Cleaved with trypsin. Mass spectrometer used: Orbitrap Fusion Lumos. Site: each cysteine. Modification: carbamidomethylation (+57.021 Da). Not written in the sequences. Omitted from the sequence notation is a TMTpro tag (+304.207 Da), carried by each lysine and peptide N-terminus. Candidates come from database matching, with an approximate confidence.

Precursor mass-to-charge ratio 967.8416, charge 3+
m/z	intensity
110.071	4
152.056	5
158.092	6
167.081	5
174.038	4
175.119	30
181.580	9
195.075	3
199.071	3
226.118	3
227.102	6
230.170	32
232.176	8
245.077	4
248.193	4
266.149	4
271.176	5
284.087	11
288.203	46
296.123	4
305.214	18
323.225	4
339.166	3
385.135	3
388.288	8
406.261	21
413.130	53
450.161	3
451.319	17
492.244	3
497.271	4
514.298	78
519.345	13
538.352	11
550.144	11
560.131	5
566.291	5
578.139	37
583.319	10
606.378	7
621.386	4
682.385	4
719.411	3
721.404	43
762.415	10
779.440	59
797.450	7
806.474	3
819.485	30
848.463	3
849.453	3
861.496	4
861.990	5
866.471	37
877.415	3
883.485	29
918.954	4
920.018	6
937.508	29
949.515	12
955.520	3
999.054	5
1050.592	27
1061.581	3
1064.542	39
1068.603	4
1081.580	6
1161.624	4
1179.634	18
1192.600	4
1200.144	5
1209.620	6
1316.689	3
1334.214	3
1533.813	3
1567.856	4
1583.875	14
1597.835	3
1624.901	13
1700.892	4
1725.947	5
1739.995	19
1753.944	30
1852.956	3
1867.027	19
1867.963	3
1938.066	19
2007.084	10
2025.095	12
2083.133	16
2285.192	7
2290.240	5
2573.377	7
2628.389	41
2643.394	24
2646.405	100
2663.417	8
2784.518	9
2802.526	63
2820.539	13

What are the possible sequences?
TLSDVEDQKELASPVS[+79.9663]PELR (confident, 99%)

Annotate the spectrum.
mz,ion
158.092,y1-NH3+
175.119,y1+
227.102,int PE
245.077,int ED
271.176,y2-NH3+
288.203,y2+
305.214,whole tag
406.261,b1+
497.271,y4-NH3+
514.298,y4+
519.345,b2+
583.319,y5-H3PO4+
606.378,b3+
682.385,y6-H3PO4+
721.404,b4+
779.440,y7-H3PO4+
806.474,y12-H3PO4++
866.471,y8-H3PO4+
877.415,y7+
937.508,y9-H3PO4+
949.515,b6+
1050.592,y10-H3PO4+
1061.581,b14++
1064.542,b7+
1179.634,y11-H3PO4+
1192.600,b8+
1624.901,b9+
1725.947,a10+
1739.995,y13-H3PO4+
1753.944,b10+
1867.027,b11+
1938.066,b12+
2007.084,b13-H2O+
2025.095,b13+
2083.133,y16-H3PO4+
2285.192,y18-H3PO4+
2290.240,b16-H3PO4+